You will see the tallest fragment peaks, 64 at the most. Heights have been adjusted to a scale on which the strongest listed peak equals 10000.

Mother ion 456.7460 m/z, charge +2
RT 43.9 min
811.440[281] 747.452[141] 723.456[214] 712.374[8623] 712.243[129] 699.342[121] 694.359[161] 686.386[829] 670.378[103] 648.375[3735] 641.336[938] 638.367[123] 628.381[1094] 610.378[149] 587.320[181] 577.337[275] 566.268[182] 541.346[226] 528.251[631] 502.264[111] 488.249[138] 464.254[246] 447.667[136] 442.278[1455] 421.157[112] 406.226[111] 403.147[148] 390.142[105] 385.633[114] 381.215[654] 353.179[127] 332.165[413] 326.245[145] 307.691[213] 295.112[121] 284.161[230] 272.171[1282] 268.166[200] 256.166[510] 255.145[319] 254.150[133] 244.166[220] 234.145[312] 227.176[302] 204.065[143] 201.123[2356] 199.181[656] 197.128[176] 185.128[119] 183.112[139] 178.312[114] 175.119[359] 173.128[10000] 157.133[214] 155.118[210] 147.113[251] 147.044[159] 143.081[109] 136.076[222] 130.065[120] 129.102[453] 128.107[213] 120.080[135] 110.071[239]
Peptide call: TVALM(+15.99)FSK
How sure: 99%
Formula: C41H69N9O12S | Calculated mass: 911.4786 Da | Explained intensity: 72% | Bonds covered: 7 of 7 | Measured neutral mass: 911.477 Da
Ions assigned: 173.13: a(2); 712.37: y(6); 648.38: y(6)-CH4SO; 201.12: b(2); 641.34: y(5); 381.22: y(3); 528.25: y(4); 129.10: y(1)-H2O; 332.17: ALM(+15.99) internal; 234.15: y(2); 811.44: y(7); 577.34: y(5)-CH4SO; 147.11: y(1); 464.25: y(4)-CH4SO; 244.17: a(3); 157.13: AL-CO internal; 694.36: y(6)-H2O; 183.11: b(2)-H2O; 120.08: imm. F; 254.15: b(3)-H2O; 295.11: M(+15.99)F internal; 185.13: AL internal; 406.23: y(7)++

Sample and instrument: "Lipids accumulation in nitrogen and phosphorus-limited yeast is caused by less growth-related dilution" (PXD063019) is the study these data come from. Organisms in this study: Yarrowia lipolytica and Rhodotorula toruloides. Experimental condition: strain: IFO0880; material: cells; method: label-free data-dependent acquisition, Orbitrap Fusion Lumos. The proteins were cleaved with trypsin. How were the ions fragmented? By HCD.